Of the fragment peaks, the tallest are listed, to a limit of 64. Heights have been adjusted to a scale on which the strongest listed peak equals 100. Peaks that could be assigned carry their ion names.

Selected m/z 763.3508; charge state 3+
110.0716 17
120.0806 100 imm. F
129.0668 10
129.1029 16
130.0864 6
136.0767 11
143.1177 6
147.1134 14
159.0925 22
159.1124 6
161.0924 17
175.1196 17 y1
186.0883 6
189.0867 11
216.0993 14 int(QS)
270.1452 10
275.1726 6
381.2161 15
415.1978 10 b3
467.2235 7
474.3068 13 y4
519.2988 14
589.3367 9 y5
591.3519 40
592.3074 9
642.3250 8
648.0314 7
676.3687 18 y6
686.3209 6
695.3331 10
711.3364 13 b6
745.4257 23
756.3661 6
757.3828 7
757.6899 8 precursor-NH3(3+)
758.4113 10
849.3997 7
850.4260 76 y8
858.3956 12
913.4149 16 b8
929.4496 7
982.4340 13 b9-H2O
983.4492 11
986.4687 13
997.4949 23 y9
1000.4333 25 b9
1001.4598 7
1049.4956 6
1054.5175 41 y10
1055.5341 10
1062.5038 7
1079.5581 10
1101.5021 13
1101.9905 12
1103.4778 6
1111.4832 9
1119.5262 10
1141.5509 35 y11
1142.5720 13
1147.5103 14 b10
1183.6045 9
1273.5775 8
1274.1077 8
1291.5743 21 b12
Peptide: EERPAQSDSFSGFSSSDSVLR
Assignment confidence: secure, 99%
Chemical formula: C95H146N28O38
Precursor mass error: -2.1 ppm
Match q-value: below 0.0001
Protein's organism: Mus musculus
Order taken from the database: E1-R3, P4-Q6, S7-D8, S18-L20

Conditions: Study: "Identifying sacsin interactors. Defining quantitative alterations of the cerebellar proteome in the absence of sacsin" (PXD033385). Species listed for the study: Homo sapiens and Mus musculus. Experimental condition: strain: C57BL/6; material: cerebellum; genotype: wild type; extract: whole tissue lysate (8 M urea); method: Orbitrap Exploris 480. Protease used: trypsin. Fragmentation was carried out by HCD.